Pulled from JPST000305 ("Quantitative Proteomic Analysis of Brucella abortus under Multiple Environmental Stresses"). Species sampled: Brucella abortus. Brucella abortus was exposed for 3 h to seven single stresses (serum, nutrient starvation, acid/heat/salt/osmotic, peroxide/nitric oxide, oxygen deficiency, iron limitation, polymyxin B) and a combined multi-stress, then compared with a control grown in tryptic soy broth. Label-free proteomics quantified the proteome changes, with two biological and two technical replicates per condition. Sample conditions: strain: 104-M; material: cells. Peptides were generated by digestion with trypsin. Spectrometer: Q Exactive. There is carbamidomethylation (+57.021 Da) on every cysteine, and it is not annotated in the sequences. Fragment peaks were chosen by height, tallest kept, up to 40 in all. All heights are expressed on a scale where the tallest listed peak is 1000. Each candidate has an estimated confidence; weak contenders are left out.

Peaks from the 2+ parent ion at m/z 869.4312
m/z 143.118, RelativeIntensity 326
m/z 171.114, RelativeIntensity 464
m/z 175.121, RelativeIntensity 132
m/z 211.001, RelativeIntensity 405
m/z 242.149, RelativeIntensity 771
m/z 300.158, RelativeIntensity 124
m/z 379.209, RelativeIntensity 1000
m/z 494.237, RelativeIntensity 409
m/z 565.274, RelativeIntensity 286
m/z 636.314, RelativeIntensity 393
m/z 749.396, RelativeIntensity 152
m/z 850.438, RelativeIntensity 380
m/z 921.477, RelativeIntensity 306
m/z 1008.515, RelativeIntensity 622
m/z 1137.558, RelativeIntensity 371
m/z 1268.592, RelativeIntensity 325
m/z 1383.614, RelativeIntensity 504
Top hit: AVALDMESATIAAN[Deamidated]GFR
Posterior probability: 99%
Competing matches: n/a
Cleavages seen: 14 of 16
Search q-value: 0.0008
Taxon: Brucella abortus
Order taken from the database: A1-V2, G15-F16
Explained peaks:
143.118,a2
171.114,b2
175.121,y1
242.149,b3
300.158,internal-ALD
379.209,y3
494.237,y4
565.274,y5
636.314,y6
749.396,y7
850.438,y8
921.477,y9
1008.515,y10
1137.558,y11
1268.592,y12
1383.614,y13